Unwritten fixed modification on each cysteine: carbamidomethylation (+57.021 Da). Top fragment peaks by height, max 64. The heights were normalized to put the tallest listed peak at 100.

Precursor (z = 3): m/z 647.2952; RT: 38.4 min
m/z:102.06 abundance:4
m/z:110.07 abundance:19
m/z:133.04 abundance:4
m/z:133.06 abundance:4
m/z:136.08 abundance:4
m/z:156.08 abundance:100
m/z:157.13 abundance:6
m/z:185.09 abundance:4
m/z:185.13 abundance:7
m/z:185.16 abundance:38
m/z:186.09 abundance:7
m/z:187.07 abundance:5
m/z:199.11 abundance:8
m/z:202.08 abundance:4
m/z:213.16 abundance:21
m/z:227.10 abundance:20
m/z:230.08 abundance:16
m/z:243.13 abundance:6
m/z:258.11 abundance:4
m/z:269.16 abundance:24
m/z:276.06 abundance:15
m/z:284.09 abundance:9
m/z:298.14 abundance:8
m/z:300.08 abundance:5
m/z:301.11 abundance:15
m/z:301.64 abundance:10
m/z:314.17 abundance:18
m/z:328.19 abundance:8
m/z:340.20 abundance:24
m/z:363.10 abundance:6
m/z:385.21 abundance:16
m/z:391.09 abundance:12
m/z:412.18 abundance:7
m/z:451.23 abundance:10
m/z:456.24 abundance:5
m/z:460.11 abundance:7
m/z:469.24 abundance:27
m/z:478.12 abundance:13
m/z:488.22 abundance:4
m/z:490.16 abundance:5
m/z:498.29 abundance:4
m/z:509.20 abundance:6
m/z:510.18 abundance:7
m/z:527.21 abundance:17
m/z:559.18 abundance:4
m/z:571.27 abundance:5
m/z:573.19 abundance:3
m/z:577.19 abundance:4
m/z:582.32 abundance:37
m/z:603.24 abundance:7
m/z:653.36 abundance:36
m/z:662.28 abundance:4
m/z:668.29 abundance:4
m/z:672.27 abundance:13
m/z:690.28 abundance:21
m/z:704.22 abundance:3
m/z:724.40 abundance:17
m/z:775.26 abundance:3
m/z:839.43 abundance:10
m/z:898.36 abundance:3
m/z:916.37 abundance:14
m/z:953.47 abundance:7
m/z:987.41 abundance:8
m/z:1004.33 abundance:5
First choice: IVDCDSPEANDAALEALH (99%)
Chemical formula: C80H126N22O32S
Intensity explained: 88%
Bonds covered: 15 of 17
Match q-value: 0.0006
Measured neutral mass: 1938.864 Da
Termini: one end was not made by the enzyme
Residues whose order the peaks leave open: I1-V2, P7-E8
Assignments: y1 (156.08), a2 (185.16), y5 (582.32), y6 (653.36), y4 (469.24), y3 (340.20), y2 (269.16), b6 (690.28), b2 (213.16), internal PE (227.10), immonium H (110.07), internal ALE (314.17), y7 (724.40), internal PEAND (527.21), internal ND (230.08), internal AALE (385.21), internal DC (276.06), internal AND (301.11), b8 (916.37), internal DCDS (478.12), b6-H2O (672.27), internal DCD (391.09), y4-H2O (451.23), y8 (839.43), internal PEA (298.14), internal PE-CO (199.11), b9 (987.41), b3 (328.19), internal AL (185.13), b5 (603.24), internal AN (186.09), y9 (953.47), internal PEAN (412.18), internal AL-CO (157.13), internal CDS (363.10), internal LE (243.13), internal DA (187.07), internal VDCD (490.16), internal ND-CO (202.08), immonium C(cam) (133.04), b4 (488.22), immonium E (102.06), internal DAA (258.11), a6 (662.28), internal SP (185.09), b8-H2O (898.36)

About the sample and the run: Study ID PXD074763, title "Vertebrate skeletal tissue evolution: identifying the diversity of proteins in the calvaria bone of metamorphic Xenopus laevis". Organism(s): Xenopus laevis. Conditions of this sample: material: calvaria bone (frontoparietal); time: stage NF60 (metamorphic tadpole). Protease used: trypsin. Instrument: Q Exactive HF-X; fragmentation: HCD.